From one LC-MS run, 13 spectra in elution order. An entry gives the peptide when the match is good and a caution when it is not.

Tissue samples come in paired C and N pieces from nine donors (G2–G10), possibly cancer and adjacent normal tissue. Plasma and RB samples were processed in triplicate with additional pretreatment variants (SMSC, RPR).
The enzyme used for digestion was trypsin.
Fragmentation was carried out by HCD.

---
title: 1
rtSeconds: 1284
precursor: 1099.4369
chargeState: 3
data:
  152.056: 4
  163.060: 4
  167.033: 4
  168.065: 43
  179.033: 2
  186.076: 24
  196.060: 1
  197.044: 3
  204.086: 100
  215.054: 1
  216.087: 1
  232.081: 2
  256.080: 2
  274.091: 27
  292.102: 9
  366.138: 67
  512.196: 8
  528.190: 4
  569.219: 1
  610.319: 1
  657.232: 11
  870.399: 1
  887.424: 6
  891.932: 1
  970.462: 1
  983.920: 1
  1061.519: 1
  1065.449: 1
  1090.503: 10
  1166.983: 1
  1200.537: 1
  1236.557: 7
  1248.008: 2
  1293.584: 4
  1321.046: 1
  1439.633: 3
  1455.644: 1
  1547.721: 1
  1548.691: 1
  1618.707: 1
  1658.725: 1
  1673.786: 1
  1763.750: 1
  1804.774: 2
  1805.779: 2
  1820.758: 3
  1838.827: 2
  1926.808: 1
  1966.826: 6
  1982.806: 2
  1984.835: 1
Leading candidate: none found

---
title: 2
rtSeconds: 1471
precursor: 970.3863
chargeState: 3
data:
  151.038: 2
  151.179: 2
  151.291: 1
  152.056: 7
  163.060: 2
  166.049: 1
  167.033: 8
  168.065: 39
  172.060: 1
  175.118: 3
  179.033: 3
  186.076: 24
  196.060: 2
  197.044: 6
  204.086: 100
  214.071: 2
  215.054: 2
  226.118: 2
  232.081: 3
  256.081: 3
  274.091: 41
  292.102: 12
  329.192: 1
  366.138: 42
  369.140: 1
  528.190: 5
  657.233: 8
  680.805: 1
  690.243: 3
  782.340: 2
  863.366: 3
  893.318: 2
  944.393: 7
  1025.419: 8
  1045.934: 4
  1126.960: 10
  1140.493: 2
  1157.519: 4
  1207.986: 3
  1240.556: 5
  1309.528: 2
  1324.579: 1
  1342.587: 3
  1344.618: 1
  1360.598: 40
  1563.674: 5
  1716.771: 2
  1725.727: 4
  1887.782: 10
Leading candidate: no confident match

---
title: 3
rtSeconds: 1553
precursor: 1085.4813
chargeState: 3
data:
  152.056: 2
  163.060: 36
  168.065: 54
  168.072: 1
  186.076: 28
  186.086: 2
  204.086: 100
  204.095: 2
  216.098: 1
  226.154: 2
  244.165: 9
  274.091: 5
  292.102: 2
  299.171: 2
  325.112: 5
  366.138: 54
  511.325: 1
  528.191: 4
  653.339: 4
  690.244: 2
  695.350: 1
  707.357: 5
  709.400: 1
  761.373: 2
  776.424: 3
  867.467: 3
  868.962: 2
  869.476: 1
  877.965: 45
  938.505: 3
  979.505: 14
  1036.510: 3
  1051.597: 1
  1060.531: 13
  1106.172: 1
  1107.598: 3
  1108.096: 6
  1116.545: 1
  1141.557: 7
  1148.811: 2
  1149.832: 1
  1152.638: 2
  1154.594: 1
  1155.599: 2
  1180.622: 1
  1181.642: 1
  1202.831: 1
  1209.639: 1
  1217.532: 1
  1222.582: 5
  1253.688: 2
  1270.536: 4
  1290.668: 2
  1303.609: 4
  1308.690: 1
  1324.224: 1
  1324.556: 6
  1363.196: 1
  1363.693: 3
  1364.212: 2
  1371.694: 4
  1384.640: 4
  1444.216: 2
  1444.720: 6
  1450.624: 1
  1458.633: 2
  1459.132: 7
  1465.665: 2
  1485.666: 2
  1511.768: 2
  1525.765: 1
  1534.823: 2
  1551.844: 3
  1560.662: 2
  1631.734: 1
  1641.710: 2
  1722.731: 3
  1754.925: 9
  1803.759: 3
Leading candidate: ANLTTLAGTHTNIPK carrying about 1703 Da of N-glycan of unsettled composition
How sure: high, 90%
Interpreted peaks:
* 168.065 = HexNAc-2H2O
* 186.076 = HexNAc-H2O
* 186.086 = b2
* 204.086 = HexNAc
* 216.098 = internal TN
* 226.154 = y2-H2O
* 244.165 = y2
* 299.171 = b3
* 366.138 = HexHexNAc
* 528.191 = Hex2HexNAc
* 653.339 = Y2 3+
* 707.357 = Y3 3+
* 709.400 = y6
* 761.373 = Y4 3+
* 776.424 = Y0 2+
* 867.467 = y8
* 877.965 = Y1 2+
* 938.505 = y9
* 979.505 = Y2 2+
* 1051.597 = y10
* 1060.531 = Y3 2+
* 1141.557 = Y4 2+
* 1152.638 = y11
* 1222.582 = Y5 2+
* 1253.688 = y12
* 1290.668 = b13-H2O
* 1308.690 = b13
* 1551.844 = Y0
* 1754.925 = Y1

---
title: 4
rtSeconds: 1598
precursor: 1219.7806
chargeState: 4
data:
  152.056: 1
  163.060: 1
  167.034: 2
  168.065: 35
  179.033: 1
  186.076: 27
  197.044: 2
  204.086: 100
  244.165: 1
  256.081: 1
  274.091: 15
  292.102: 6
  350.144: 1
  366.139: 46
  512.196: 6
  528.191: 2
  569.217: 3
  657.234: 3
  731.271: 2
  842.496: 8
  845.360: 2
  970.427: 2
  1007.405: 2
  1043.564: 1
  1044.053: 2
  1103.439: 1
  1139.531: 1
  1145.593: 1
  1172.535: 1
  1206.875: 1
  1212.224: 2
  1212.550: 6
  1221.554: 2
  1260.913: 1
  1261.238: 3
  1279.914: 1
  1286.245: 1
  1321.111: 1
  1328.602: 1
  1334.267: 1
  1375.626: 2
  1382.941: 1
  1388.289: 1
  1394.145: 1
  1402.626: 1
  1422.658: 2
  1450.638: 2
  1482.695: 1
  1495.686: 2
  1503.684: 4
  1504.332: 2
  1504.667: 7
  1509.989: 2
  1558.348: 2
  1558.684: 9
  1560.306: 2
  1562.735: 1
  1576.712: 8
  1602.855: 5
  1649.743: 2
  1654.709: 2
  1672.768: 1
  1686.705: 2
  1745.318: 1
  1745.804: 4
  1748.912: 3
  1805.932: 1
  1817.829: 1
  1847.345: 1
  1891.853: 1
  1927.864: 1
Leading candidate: none found

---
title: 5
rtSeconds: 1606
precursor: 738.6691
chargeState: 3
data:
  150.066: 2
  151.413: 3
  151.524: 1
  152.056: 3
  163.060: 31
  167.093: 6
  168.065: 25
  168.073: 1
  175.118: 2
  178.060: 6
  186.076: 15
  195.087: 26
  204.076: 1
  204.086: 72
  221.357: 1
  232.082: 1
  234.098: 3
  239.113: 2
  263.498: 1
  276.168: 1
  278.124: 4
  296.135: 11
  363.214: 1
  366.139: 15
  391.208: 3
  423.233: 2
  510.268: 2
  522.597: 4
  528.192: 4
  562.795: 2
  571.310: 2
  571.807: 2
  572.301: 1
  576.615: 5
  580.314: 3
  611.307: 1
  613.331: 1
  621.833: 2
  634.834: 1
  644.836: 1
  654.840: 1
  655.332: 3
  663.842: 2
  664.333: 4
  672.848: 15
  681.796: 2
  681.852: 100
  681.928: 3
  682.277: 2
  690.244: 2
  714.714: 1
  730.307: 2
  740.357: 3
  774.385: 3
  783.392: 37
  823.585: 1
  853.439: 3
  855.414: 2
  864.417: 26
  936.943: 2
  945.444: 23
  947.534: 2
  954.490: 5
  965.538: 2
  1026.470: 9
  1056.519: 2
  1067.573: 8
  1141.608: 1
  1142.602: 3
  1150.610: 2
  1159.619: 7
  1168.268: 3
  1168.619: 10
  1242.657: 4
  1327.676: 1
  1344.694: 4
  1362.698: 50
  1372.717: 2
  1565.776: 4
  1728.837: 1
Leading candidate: GHTLTLN(+1054.37)FTR
How sure: high, 90%
Interpreted peaks:
* 167.093 = a2
* 168.065 = HexNAc-2H2O
* 175.118 = y1
* 186.076 = HexNAc-H2O
* 195.087 = b2
* 204.086 = HexNAc
* 239.113 = internal HT
* 276.168 = y2
* 278.124 = b3-H2O
* 296.135 = b3
* 366.139 = HexHexNAc
* 391.208 = b4-H2O
* 423.233 = y3
* 510.268 = b5
* 522.597 = Y2 3+
* 528.192 = Hex2HexNAc
* 576.615 = Y3 3+
* 580.314 = Y0 2+
* 681.852 = Y1 2+
* 783.392 = Y2 2+
* 864.417 = Y3 2+
* 945.444 = Y4 2+
* 947.534 = y8-H2O
* 965.538 = y8
* 1026.470 = Y5 2+
* 1159.619 = Y0
* 1362.698 = Y1
* 1565.776 = Y2

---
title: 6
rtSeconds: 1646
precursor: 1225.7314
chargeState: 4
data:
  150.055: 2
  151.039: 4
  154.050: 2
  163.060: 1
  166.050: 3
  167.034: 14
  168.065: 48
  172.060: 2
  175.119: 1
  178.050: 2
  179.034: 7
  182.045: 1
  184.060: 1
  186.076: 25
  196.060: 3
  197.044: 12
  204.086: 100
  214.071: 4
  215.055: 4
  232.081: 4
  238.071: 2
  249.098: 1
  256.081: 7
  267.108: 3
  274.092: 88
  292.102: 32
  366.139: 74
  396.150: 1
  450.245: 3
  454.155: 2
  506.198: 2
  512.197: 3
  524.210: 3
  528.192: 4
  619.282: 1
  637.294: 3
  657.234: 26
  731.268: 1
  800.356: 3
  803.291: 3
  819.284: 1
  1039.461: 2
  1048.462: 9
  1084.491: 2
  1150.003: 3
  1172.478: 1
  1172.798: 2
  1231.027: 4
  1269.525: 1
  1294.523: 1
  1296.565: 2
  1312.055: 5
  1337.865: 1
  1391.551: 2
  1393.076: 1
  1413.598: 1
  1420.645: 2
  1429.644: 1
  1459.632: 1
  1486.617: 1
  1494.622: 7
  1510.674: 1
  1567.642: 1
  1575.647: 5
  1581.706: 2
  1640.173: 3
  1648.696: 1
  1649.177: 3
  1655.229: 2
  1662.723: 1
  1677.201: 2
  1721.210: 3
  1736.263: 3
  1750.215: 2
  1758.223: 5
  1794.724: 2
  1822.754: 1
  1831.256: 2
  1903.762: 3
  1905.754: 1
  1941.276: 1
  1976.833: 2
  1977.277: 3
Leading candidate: EHEGAIYPDN(+3007.06)TTDFQR
How sure: high, 90%
Interpreted peaks:
* 168.065 = HexNAc-2H2O
* 175.119 = y1
* 186.076 = HexNAc-H2O
* 204.086 = HexNAc
* 249.098 = b2-H2O
* 267.108 = b2
* 274.092 = NeuAc-H2O
* 292.102 = NeuAc
* 366.139 = HexHexNAc
* 396.150 = b3
* 450.245 = y3
* 506.198 = b5-H2O
* 512.197 = HexHexNAcFuc
* 524.210 = b5
* 528.192 = Hex2HexNAc
* 619.282 = b6-H2O
* 637.294 = b6
* 657.234 = HexHexNAcNeuAc
* 800.356 = b7
* 1048.462 = Y1 2+
* 1150.003 = Y2 2+
* 1231.027 = Y3 2+
* 1312.055 = Y4 2+
* 1393.076 = Y5 2+

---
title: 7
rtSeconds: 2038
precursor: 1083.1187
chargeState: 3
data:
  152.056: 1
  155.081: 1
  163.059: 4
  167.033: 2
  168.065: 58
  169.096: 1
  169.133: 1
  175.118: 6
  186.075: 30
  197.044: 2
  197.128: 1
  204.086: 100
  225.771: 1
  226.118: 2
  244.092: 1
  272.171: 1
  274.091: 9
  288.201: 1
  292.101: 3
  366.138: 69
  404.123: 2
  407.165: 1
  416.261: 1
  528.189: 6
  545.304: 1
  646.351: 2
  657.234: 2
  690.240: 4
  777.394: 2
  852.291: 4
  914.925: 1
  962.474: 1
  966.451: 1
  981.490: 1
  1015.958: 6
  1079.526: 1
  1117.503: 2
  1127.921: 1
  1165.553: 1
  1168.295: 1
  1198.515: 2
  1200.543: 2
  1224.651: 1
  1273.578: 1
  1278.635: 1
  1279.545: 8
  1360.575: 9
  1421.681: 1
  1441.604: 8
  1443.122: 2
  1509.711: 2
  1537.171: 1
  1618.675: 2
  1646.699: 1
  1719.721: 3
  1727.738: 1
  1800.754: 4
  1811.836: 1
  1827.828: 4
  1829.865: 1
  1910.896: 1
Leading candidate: GTFTDC(+57.02)ALANMTEQIR carrying about 1420 Da of N-glycan of unsettled composition
How sure: high, 90%
Interpreted peaks:
* 168.065 = HexNAc-2H2O
* 175.118 = y1
* 186.075 = HexNAc-H2O
* 204.086 = HexNAc
* 288.201 = y2
* 366.138 = HexHexNAc
* 416.261 = y3
* 528.189 = Hex2HexNAc
* 545.304 = y4
* 646.351 = y5
* 777.394 = y6
* 962.474 = y8
* 1015.958 = Y1 2+
* 1117.503 = Y2 2+
* 1198.515 = Y3 2+
* 1279.545 = Y4 2+
* 1360.575 = Y5 2+
* 1827.828 = Y0

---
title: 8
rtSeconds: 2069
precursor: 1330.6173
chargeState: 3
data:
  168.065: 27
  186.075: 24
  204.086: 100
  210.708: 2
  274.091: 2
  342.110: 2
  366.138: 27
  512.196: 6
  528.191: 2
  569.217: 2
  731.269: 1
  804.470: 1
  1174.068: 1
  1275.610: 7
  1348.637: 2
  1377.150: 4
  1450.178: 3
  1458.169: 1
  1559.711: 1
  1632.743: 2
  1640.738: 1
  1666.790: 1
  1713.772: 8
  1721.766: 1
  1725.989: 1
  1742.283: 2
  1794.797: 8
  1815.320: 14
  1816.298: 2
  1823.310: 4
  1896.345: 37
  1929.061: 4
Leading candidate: no confident match

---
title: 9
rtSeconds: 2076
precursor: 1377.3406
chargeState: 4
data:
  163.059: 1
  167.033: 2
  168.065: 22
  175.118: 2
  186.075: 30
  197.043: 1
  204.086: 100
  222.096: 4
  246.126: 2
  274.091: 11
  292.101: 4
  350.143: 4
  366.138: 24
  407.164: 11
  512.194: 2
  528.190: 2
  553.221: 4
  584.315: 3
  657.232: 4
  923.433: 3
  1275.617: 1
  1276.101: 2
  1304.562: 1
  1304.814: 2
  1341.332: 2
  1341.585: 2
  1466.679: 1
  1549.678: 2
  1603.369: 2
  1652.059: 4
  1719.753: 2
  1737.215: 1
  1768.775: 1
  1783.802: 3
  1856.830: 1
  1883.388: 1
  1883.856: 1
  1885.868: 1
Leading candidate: unassigned

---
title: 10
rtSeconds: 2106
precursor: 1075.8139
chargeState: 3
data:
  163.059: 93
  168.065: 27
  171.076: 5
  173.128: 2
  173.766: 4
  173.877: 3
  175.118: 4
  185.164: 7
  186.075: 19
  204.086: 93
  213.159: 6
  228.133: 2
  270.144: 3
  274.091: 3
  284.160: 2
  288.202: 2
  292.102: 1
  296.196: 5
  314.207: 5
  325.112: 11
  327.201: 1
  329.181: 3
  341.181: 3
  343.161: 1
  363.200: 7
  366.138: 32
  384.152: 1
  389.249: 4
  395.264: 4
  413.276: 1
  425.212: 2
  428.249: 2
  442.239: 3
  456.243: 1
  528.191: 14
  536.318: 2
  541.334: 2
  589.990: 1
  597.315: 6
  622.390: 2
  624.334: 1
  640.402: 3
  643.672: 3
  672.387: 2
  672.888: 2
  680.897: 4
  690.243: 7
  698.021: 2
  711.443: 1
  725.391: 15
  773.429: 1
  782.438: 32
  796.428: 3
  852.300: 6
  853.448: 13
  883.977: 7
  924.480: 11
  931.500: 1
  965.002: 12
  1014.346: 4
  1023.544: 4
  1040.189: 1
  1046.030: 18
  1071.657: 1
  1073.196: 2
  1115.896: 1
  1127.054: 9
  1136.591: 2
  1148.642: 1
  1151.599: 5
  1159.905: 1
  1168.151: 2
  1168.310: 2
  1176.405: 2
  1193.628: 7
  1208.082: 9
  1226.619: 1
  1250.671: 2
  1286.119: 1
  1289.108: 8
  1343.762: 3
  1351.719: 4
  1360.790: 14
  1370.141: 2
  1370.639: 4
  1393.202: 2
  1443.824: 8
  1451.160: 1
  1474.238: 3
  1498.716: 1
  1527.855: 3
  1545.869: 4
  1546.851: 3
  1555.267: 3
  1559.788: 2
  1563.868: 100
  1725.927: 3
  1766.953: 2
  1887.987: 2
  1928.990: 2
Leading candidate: VITVQVANFTLR with an N-glycan of about 1865 Da, composition not settled
How sure: high, 90%
Interpreted peaks:
* 168.065 = HexNAc-2H2O
* 175.118 = y1
* 185.164 = a2
* 186.075 = HexNAc-H2O
* 204.086 = HexNAc
* 213.159 = b2
* 228.133 = internal VQ
* 288.202 = y2
* 296.196 = b3-H2O
* 314.207 = b3
* 327.201 = internal VQV
* 329.181 = internal TVQ
* 366.138 = HexHexNAc
* 389.249 = y3
* 395.264 = b4-H2O
* 413.276 = b4
* 428.249 = internal TVQV
* 528.191 = Hex2HexNAc
* 536.318 = y4
* 541.334 = b5
* 622.390 = b6-H2O
* 640.402 = b6
* 643.672 = Y3 3+
* 680.897 = Y0 2+
* 711.443 = b7
* 782.438 = Y1 2+
* 883.977 = Y2 2+
* 931.500 = y8-NH3
* 965.002 = Y3 2+
* 1046.030 = Y4 2+
* 1127.054 = Y5 2+
* 1148.642 = y10
* 1360.790 = Y0
* 1563.868 = Y1
* 1766.953 = Y2
* 1928.990 = Y3

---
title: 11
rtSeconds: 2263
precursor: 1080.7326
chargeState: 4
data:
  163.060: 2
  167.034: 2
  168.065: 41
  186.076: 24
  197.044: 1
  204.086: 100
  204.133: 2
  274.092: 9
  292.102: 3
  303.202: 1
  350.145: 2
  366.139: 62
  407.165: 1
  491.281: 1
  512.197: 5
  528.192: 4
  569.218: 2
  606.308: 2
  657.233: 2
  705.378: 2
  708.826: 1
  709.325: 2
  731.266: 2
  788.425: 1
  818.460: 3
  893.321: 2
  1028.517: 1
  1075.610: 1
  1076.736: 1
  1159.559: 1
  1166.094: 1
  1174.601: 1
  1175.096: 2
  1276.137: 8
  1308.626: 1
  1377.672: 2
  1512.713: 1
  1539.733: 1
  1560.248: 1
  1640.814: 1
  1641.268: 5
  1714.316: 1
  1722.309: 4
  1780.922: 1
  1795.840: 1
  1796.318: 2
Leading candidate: GLTLQNSQWMNGTVIVDSTVGK, glycosylated (about 1972 Da of glycan, composition uncertain)
How sure: high, 90%
Interpreted peaks:
* 168.065 = HexNAc-2H2O
* 186.076 = HexNAc-H2O
* 204.086 = HexNAc
* 204.133 = y2
* 303.202 = y3
* 366.139 = HexHexNAc
* 491.281 = y5
* 512.197 = HexHexNAcFuc
* 528.192 = Hex2HexNAc
* 606.308 = y6
* 705.378 = y7
* 818.460 = y8
* 1028.517 = b9
* 1075.610 = y11
* 1159.559 = b10
* 1174.601 = Y0 2+
* 1175.096 = Y0 2+ iso1
* 1276.137 = Y1 2+
* 1377.672 = Y2 2+
* 1512.713 = b14-H2O
* 1539.733 = Y4 2+

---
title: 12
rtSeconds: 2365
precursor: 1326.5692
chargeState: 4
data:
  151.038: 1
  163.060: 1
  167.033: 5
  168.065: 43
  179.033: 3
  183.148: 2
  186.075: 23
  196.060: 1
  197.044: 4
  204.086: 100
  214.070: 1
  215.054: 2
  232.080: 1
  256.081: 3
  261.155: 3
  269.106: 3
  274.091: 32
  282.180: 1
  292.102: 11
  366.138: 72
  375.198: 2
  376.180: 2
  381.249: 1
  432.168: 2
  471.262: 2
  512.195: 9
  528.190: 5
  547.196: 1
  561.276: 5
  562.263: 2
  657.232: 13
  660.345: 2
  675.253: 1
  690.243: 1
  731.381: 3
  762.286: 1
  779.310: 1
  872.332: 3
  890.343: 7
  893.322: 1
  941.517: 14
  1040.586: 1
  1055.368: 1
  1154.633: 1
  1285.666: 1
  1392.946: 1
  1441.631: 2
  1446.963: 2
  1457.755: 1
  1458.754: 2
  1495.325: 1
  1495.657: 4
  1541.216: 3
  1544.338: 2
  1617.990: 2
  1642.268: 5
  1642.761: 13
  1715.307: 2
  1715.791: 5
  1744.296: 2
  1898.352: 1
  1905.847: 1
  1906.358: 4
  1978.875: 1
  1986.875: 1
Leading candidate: MHYDQSQPPYYN(+2221.79)VTAMNVPIAVWNGGK selected as M+1
How sure: high, 90%
Interpreted peaks:
* 168.065 = HexNAc-2H2O
* 186.075 = HexNAc-H2O
* 204.086 = HexNAc
* 261.155 = y3
* 269.106 = b2
* 274.091 = NeuAc-H2O
* 282.180 = internal PIA
* 292.102 = NeuAc
* 366.138 = HexHexNAc
* 375.198 = y4
* 381.249 = internal VPIA
* 432.168 = b3
* 471.262 = y9 2+
* 512.195 = HexHexNAcFuc
* 528.190 = Hex2HexNAc
* 547.196 = b4
* 561.276 = y5
* 657.232 = HexHexNAcNeuAc
* 660.345 = y6
* 675.253 = b5
* 731.381 = y7
* 762.286 = b6
* 872.332 = b7-H2O
* 890.343 = b7
* 941.517 = y9
* 1040.586 = y10
* 1154.633 = y11
* 1285.666 = y12
* 1457.755 = y14
* 1458.754 = y14 iso1
* 1642.268 = Y1 2+
* 1642.761 = Y1 2+ iso1
* 1905.847 = Y4 2+
* 1906.358 = Y4 2+ iso1
* 1986.875 = Y5 2+

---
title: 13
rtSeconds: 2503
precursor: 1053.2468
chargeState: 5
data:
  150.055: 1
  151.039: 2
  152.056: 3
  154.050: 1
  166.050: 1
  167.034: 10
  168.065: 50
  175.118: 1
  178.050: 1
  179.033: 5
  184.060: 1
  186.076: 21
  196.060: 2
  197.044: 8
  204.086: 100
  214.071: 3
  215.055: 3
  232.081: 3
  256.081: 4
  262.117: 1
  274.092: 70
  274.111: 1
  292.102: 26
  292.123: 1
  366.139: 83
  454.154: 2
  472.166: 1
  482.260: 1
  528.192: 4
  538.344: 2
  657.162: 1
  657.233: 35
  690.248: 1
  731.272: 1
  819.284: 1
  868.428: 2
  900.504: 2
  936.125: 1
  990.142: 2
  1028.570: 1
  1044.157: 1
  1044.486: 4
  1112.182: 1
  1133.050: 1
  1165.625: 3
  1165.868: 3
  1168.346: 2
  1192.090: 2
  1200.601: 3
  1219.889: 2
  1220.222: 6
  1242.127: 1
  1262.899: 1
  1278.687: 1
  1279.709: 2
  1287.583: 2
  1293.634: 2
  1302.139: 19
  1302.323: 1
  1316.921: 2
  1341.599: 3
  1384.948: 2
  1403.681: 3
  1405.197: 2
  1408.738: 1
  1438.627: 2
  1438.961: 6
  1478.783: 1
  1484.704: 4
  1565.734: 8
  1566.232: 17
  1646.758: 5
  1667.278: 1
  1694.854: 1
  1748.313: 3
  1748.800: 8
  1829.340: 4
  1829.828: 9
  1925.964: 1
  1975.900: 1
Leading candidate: FN(+2861.00)LTETSEAEIHQSFQHLLR selected as M+1
How sure: high, 90%
Interpreted peaks:
* 168.065 = HexNAc-2H2O
* 175.118 = y1
* 186.076 = HexNAc-H2O
* 204.086 = HexNAc
* 262.117 = b2
* 274.092 = NeuAc-H2O
* 292.102 = NeuAc
* 366.139 = HexHexNAc
* 528.192 = Hex2HexNAc
* 538.344 = y4
* 657.233 = HexHexNAcNeuAc
* 868.428 = Y1 3+
* 900.504 = y7
* 936.125 = Y2 3+
* 990.142 = Y3 3+
* 1028.570 = y8
* 1044.157 = Y4 3+
* 1044.486 = Y4 3+ iso1
* 1165.625 = y9
* 1200.601 = Y0 2+
* 1302.139 = Y1 2+
* 1403.681 = Y2 2+
* 1478.783 = y12
* 1484.704 = Y3 2+
* 1565.734 = Y4 2+
* 1566.232 = Y4 2+ iso1
* 1646.758 = Y5 2+
* 1694.854 = y14